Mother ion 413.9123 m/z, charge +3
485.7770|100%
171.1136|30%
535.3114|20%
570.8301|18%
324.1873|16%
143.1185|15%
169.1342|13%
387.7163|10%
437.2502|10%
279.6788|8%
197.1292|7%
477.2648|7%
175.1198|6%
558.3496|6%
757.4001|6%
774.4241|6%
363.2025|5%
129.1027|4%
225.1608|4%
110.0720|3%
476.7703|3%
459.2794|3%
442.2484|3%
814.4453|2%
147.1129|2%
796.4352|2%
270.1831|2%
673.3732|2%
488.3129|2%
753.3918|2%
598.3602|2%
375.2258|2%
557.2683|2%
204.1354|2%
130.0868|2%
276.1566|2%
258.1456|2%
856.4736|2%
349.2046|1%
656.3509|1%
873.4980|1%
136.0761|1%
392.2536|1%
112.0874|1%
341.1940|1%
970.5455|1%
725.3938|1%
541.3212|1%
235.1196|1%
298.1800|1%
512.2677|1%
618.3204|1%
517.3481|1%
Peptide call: VAVPVTDVAGRR
Estimated confidence: near certain
Error: +4.5 ppm
Explained intensity: 85%
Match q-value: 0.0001
Residues whose order the peaks leave open: A9-R11
What each peak is: 175.1198 (y1) | 459.2794 (y4) | 558.3496 (y5) | 279.6788 (y5++) | 673.3732 (y6) | 774.4241 (y7) | 387.7163 (y7++) | 873.4980 (y8) | 437.2502 (y8++) | 970.5455 (y9) | 485.7770 (y9++) | 324.1873 (y9+++) | 535.3114 (y10++) | 570.8301 (y11++) | 171.1136 (b2) | 270.1831 (b3) | 541.3212 (y5-NH3) | 656.3509 (y6-NH3) | 757.4001 (y7-NH3) | 856.4736 (y8-NH3) | 476.7703 (y9-H2O++) | 477.2648 (y9-NH3++) | 143.1185 (a2) | 169.1342 (int(VP-CO)) | 197.1292 (int(VP)) | 298.1800 (int(PVT)) | 112.0874 (imm R-NH3)

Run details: Sample origin: Desulfofundulus sp. TPOSR. Sample conditions: strain: TPOSR (DSM 110707); genome: GCF_011393055.1; material: cells; treatment: lactate (20 mM) as electron donor; time: mid-exponential phase. The digest was prepared with trypsin. Instrument used: Orbitrap Exploris 480. Fragmentation used: HCD.